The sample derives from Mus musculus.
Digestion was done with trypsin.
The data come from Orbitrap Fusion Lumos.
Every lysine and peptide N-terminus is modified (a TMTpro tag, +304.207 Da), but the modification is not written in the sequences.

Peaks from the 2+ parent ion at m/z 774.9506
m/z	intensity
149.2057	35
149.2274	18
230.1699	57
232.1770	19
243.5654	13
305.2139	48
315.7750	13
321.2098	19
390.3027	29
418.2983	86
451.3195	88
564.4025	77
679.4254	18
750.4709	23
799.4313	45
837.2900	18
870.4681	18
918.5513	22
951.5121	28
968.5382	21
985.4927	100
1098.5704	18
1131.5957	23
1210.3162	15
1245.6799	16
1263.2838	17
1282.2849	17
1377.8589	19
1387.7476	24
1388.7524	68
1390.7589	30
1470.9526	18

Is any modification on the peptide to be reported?
Yes. To be listed: dioxidation on W3.

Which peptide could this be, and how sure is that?
LYW[Dioxidation]ADLK - fairly confident

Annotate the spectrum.
  451.3195 y1
  564.4025 y2
  679.4254 y3
  750.4709 y4
  968.5382 y5
  1131.5957 y6
  418.2983 b1
  799.4313 b3
  870.4681 b4
  985.4927 b5
  1098.5704 b6
  951.5121 y5-17
  390.3027 a1
  305.2139 cleaved tag

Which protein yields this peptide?
Transferrin receptor protein 1 (Tfrc, Q62351), residues 124 to 130.

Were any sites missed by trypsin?
Count: 0.

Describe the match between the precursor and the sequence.
Referenced to the computed m/z of 774.9495, the error is +1.4 ppm.

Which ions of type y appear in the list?
y1, y2, y3, y4, y5 and y6.